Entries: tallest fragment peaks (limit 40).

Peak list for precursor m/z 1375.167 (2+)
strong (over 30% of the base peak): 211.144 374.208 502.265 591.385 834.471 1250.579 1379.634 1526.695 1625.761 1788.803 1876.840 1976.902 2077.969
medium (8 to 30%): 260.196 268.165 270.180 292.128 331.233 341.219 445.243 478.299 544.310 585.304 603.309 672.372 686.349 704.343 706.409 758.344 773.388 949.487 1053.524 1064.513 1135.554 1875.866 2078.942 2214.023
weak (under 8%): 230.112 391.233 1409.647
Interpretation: AVPIYQTTSYVFEDADDGADLFALK (prob. 0.99)
Mods: none
Formula: C126H185N27O42
Calculated mass: 2748.3170 Da
Residues the ladder does not order: A1-P3, I4-Y5, G18-A19, L24-K25
Peak labels:
- y14, 1526.70
- int. PIYQ, 502.27
- y15, 1625.76
- y8, 834.47
- y12, 1250.58
- y5, 591.39
- int. PI, 211.14
- y13, 1379.63
- int. PIY, 374.21
- y19, 2077.97
- y16, 1788.80
- y18, 1976.90
- y4, 478.30
- y11, 1135.55
- y17, 1875.87
- y9, 949.49
- y3, 331.23
- b3, 268.17
- y10, 1064.51
- y6, 706.41
- int. YQ, 292.13
- int. PIYQT, 603.31
- b6, 672.37
- y2, 260.20
- b5, 544.31
- int. QT, 230.11

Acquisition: The sample under study is from Phormidium sp. OSCR. Sample details: material: cell pellet; treatment: 13C-bicarbonate (2% 13C); setting: stirred photobioreactor, 16:8 h light:dark. Protease: trypsin. For these measurements the instrument was Q Exactive and fragmentation was done by HCD.